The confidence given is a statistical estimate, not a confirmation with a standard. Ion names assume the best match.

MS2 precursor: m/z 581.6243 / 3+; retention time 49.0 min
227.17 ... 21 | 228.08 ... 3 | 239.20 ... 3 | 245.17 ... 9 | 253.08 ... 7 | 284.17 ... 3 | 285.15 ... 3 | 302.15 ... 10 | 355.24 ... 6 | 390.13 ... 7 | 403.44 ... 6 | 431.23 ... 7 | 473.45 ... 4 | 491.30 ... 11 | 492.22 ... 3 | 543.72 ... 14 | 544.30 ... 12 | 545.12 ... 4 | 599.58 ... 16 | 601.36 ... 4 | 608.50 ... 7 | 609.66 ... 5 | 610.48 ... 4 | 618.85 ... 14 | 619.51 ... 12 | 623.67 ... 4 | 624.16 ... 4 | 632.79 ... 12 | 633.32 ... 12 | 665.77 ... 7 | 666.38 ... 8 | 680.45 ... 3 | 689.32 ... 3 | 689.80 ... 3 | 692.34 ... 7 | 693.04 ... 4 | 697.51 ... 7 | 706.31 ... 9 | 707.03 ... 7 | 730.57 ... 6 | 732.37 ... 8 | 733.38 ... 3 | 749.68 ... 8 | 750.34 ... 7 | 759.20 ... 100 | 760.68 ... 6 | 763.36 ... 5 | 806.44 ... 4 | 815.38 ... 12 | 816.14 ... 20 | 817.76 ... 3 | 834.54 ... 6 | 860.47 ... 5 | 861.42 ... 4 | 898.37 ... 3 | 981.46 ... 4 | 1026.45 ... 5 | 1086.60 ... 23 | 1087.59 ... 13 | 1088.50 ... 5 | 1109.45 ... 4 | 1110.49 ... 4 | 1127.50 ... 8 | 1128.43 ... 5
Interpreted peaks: 253.08 y2+ +FS, 390.13 y3+ +H, 491.30 y4+ +T, 732.37 y6+ +LQ, 860.47 y7+ +K, 1086.60 y9+ +PE, 543.72 y9++, 608.50 y10++ +E, 665.77 y11++ +D, 730.57 y12++ +E, 759.20 y13++ +G, 815.38 y14++ +L, 227.17 b2+ +LL, 284.17 b3+ +G, 601.36 y5-H2O+, 492.22 y4+ M+1, 733.38 y6+ M+1, 1087.59 y9+ M+1
Top hit: LLGEDEPEKLQTHFS (99%)
Elemental formula: C77H119N19O27 | Error: -0.7 ppm | Share of listed intensity explained: 46% | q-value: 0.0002 | Measured neutral mass: 1741.851 Da | Cleavage: one end was not made by the enzyme

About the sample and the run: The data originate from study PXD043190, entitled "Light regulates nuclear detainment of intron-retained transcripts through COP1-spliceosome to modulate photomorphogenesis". Species: Arabidopsis thaliana. Conditions of this sample: genotype: DCS6 overexpression (YFP tag); treatment: immunoprecipitation bait DCS6 (YFP tag). Cleaved with trypsin. MS2 spectra: HCD, acquired on Orbitrap Fusion. Fragments were measured at unit resolution, so match them within 0.5 m/z.